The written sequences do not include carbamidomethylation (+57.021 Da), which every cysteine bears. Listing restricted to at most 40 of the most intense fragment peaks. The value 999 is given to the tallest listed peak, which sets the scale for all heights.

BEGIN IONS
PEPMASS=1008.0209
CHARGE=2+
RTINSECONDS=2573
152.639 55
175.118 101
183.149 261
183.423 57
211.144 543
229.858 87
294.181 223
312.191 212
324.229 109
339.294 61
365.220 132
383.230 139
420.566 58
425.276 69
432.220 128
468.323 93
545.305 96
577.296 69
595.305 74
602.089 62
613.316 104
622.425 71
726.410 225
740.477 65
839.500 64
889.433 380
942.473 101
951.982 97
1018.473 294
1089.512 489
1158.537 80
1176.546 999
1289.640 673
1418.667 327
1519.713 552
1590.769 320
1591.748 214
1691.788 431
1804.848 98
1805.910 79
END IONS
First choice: IPLTATELSAESQEIQER (high)
PTMs: none
Formula: C85H143N23O33
Bond coverage: 13 of 17
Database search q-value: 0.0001
Observed mass: 2014.027 Da
Residues whose order the peaks leave open: I1-P2, S12-E14, Q16-E17
Interpreted peaks: 175.118 y1+, 183.149 a2+, 211.144 b2+, 294.181 internal PLT-H2O, 312.191 internal PLT, 324.229 b3+, 383.230 internal PLTA, 425.276 b4+, 432.220 y3+, 545.305 y4+, 613.316 internal PLTATE, 726.410 b7+, 839.500 b8+, 889.433 y7+, 942.473 y17-H2O++, 1018.473 y8+, 1089.512 y9+, 1158.537 y10-H2O+, 1176.546 y10+, 1289.640 y11+, 1418.667 y12+, 1519.713 y13+, 1590.769 y14+, 1691.788 y15+

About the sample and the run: The sample comes from Toxoplasma gondii GT1. Digestion protease: trypsin. The peptides were measured on Q Exactive Plus.